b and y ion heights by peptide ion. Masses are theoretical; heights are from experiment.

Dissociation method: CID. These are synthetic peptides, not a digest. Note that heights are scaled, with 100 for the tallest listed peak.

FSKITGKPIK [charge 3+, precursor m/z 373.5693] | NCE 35
130.602 11 y2^2+
147.113 18 y1
179.128 5 y3^2+
235.108 14 b2
260.197 5 y2
271.687 5 y5^2+
289.171 5 b5^2+
322.211 9 y6^2+
357.250 48 y3
363.203 7 b3
378.753 7 y7^2+
381.729 7 b7^2+
430.255 98 b8^2+
442.800 57 y8^2+
476.287 11 b4
485.345 5 y4
486.316 93 y9^2+
486.797 100 b9^2+
542.366 11 y5
577.334 7 b5
634.356 5 b6
643.414 16 y6
756.498 14 y7
762.451 7 b7

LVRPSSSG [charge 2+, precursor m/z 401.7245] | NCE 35
163.071 18 y2
213.160 32 b2
250.103 5 y3
364.208 100 b7^2+
369.261 77 b3
434.188 70 y5
553.346 12 b5
590.289 100 y6
640.378 43 b6
689.358 5 y7
727.410 5 b7

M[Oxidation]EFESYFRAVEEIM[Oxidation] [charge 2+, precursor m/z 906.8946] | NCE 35
277.085 2 b2
279.137 5 y2
408.180 4 y3
424.154 4 b3
537.222 13 y4
553.196 4 b4
553.734 1 b8^2+
589.253 2 b9^2+
636.291 3 y5
638.787 3 b10^2+
640.228 1 b5
695.321 3 y11^2+
703.308 10 b11^2+
707.328 6 y6
767.830 100 b12^2+
768.856 19 y12^2+
803.292 5 b6
824.372 56 b13^2+
833.377 3 y13^2+
863.429 19 y7
950.360 3 b7
1010.498 9 y8
1106.461 8 b8
1173.561 4 y9
1177.498 5 b9
1260.593 8 y10
1276.567 44 b10
1389.635 4 y11
1405.609 17 b11
1534.652 16 b12
1536.704 7 y12
1647.736 8 b13

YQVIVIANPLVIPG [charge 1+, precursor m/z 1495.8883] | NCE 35
716.434 2 b6
787.471 2 b7
901.514 6 b8
998.567 7 b9
1111.651 13 b10
1210.719 48 b11
1323.803 100 b12

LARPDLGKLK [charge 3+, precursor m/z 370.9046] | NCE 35
147.113 1 y1
171.118 1 b3^2+
185.128 4 b2
223.160 2 y4^2+
260.197 2 y2
277.158 7 b5^2+
279.702 50 y5^2+
333.700 12 b6^2+
341.230 3 b3
362.211 3 b7^2+
385.742 2 y7^2+
388.292 2 y3
426.259 2 b8^2+
445.313 19 y4
463.793 20 y8^2+
482.801 4 b9^2+
499.311 100 y9^2+
553.309 32 b5
558.397 3 y5
666.393 2 b6

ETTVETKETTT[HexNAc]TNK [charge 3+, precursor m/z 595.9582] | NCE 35
231.098 5 b2
261.156 3 y2
332.145 2 b3
362.203 3 y3
395.203 10 b7^2+
431.214 4 b4
434.717 2 y6^2+
459.724 10 b8^2+
499.238 6 y7^2+
510.248 19 b9^2+
560.256 12 b5
560.772 7 b10^2+
563.285 12 y8^2+
613.809 28 y9^2+
661.304 6 b6
666.330 10 y4
678.330 100 y10^2+
727.865 21 y11^2+
763.359 5 b12^2+
767.378 13 y5
778.388 94 y12^2+
789.399 2 b7
820.381 3 b13^2+
828.912 3 y13^2+
868.426 3 y6
918.441 2 b8
997.468 2 y7
1019.489 1 b9